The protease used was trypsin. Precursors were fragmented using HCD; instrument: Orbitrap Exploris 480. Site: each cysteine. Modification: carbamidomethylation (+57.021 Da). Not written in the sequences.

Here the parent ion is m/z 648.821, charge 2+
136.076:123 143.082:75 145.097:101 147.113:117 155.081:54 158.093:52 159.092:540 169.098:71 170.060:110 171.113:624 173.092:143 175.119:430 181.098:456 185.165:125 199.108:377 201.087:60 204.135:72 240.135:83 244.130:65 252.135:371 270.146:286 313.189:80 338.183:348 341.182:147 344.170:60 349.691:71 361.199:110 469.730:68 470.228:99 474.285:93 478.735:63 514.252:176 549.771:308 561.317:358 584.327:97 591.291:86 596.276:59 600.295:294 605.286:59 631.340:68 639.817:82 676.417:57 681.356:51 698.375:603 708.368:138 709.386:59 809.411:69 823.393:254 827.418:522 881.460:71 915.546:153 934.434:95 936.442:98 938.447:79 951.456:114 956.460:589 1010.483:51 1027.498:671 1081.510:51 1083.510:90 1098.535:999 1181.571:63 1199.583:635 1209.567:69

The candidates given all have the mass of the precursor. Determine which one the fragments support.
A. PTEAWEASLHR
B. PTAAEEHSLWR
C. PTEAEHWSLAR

Choice B (PTAAEEHSLWR). Matched fragment ions of the b and y series: 6 for A, 20 for B and 6 for C.

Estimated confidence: 0.99
Interpreted peaks:
143.08	int. AA
145.10	int. TA-CO
155.08	int. TA-H2O
158.09	y1-NH3
159.09	immonium W
171.11	a2
173.09	int. TA
175.12	y1
181.10	b2-H2O
199.11	b2
201.09	int. AE
244.13	int. TAA
252.14	b3-H2O
270.15	b3
313.19	a4
338.18	int. HSL
341.18	b4
344.17	y2-NH3
349.69	y5²⁺
361.20	y2
469.73	y7-H2O²⁺
470.23	b5
474.29	y3
478.74	y7²⁺
514.25	y8²⁺
549.77	y9²⁺
561.32	y4
591.29	y10-H2O²⁺
600.30	y10²⁺
639.82	p-H2O²⁺
698.38	y5
809.41	y6-H2O
827.42	y6
936.44	b9
938.45	y7-H2O
956.46	y7
1027.50	y8
1081.51	y9-NH3
1098.54	y9
1181.57	y10-H2O
1199.58	y10